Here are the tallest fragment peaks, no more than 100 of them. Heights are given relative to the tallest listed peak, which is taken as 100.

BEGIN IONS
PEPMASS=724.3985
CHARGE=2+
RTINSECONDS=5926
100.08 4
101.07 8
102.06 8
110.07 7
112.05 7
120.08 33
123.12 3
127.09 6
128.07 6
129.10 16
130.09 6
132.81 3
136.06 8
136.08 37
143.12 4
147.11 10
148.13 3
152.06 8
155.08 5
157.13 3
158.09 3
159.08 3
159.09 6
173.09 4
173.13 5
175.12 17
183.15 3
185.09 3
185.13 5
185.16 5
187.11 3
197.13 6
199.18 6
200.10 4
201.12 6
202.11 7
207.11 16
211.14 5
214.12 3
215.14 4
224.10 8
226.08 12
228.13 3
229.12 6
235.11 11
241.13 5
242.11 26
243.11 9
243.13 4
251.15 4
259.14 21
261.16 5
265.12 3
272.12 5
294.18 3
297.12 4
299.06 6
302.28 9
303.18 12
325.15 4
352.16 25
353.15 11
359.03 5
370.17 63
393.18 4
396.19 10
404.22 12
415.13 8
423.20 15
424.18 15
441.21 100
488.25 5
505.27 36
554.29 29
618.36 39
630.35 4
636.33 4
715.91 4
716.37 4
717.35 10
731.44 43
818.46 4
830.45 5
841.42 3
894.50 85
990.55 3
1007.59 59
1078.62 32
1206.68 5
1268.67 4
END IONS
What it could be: {"[Formyl]-VNQALYLITTGAR": 0.80}
Neutral mass: 1446.782 Da
Fragment ions: 441.21 b4, 894.50 y8, 370.17 b3, 1007.59 y9, 731.44 y7, 618.36 y6, 136.08 imm(Y), 505.27 y5, 1078.62 y10, 554.29 b5, 242.11 b2, 352.16 b3-H2O, 175.12 y1, 424.18 b4-NH3, 423.20 b4-H2O, 303.18 y3, 404.22 y4, 353.15 b3-NH3, 717.35 b6, 243.11 internal NQ, 224.10 b2-H2O, 101.07 imm(Q), 197.13 internal IT-H2O, 128.07 b1, 1206.68 y11, 185.13 internal AL, 488.25 y5-NH3, 100.08 a1, 200.10 internal QA, 215.14 internal IT, 214.12 a2, 990.55 y9-NH3, 159.08 internal TG, 158.09 y1-NH3, 157.13 internal AL-CO

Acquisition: Derived from Ectocarpus siliculosus. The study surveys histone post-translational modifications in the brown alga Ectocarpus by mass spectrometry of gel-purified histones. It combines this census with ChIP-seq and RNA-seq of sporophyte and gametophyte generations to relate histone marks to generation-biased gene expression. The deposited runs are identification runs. Sample conditions: strain: Ec32; material: histones from isolated nuclei; extract: acid-extracted histones, SDS-PAGE gel band, protease digest. The protein sample was treated with trypsin for digestion. Fragmentation by HCD; spectra measured on Q Exactive HF-X.